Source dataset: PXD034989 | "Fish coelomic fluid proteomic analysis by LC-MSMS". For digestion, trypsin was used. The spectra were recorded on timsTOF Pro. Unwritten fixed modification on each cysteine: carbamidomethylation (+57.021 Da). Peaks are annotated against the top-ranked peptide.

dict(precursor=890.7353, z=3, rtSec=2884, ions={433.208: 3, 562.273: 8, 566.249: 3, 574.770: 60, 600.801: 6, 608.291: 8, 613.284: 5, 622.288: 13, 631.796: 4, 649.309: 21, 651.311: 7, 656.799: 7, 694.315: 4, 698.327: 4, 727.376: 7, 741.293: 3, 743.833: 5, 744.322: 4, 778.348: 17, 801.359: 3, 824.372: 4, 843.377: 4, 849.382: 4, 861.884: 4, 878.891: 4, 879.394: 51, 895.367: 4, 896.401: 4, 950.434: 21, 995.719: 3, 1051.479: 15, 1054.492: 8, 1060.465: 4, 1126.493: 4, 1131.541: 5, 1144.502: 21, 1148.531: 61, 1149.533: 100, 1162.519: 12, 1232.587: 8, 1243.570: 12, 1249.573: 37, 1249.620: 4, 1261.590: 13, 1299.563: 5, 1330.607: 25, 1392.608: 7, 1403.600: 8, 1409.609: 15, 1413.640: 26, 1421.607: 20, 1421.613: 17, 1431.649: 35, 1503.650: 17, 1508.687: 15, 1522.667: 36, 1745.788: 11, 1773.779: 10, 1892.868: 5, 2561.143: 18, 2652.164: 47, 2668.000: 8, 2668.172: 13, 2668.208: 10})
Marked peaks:
m/z 1148.53: y10
m/z 574.77: y10 2+
m/z 879.39: y7
m/z 1249.57: y11
m/z 1522.67: b13
m/z 1144.50: b10-H2O
m/z 950.43: y8
m/z 649.31: y5
m/z 778.35: y6
m/z 1421.61: b12
m/z 1051.48: y9
m/z 1409.61: y12
m/z 1508.69: y13
m/z 1261.59: b11
m/z 622.29: b11-H2O 2+
m/z 1162.52: b10
m/z 1243.57: b11-H2O
m/z 1773.78: b16-H2O
m/z 1403.60: b12-H2O
m/z 562.27: y4
m/z 727.38: b6
m/z 896.40: b16 2+
m/z 566.25: y10-NH3 2+
m/z 801.36: b14-H2O 2+
Peptide candidates:
1. ETVFIHCSTSVCTPTATESCVQR, 0.99
Mods: only the fixed ones; Precursor mass error: -1.6 ppm; Source protein: Zona pellucida sperm-binding protein 4 (A0A8C1W8S8); Location: 356-378; Order not fixed by the main ion series: E1-H6, C7-S10, C20-R23